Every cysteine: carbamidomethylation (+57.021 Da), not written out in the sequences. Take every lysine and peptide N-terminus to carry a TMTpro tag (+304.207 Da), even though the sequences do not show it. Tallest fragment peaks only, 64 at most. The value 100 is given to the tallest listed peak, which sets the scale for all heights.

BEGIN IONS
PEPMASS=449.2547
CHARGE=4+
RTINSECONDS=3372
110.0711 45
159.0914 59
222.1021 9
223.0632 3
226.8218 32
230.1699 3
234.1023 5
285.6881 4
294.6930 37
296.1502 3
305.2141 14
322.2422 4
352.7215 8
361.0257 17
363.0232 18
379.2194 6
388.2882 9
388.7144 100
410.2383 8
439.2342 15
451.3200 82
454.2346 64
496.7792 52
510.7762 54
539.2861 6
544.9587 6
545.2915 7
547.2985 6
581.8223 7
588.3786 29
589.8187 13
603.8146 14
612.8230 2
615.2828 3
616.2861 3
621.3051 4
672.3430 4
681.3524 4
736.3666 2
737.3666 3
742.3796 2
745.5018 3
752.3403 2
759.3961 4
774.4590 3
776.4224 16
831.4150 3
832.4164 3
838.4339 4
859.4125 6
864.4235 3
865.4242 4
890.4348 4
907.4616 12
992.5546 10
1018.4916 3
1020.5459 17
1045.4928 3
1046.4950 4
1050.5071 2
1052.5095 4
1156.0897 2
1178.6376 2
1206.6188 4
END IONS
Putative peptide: RAEN[Deamidated]MLWHK (95%)
Modifications: deamidation on N4
Elemental formula: C68[13C]14H130N18[15N]4O20S
Error: -0.4 ppm
Cleavages seen: 5 of 8
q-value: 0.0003
Order not shown by the fragments: R1-N4
Assignments:
- y1, 451.3200
- y2, 588.3786
- y2^2+, 294.6930
- y3, 774.4590
- b4, 776.4224
- b4^2+, 388.7144
- b5, 907.4616
- b5^2+, 454.2346
- b6, 1020.5459
- b6^2+, 510.7762
- b7, 1206.6188
- b7^2+, 603.8146
- b8^2+, 672.3430
- y3-NH3^2+, 379.2194
- b4-NH3, 759.3961
- b5-NH3, 890.4348
- a6, 992.5546
- a7, 1178.6376
- H immonium, 110.0711
- W immonium, 159.0914
- cleaved tag, 305.2141

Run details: The protease here was trypsin. Acquired on Orbitrap Fusion Lumos.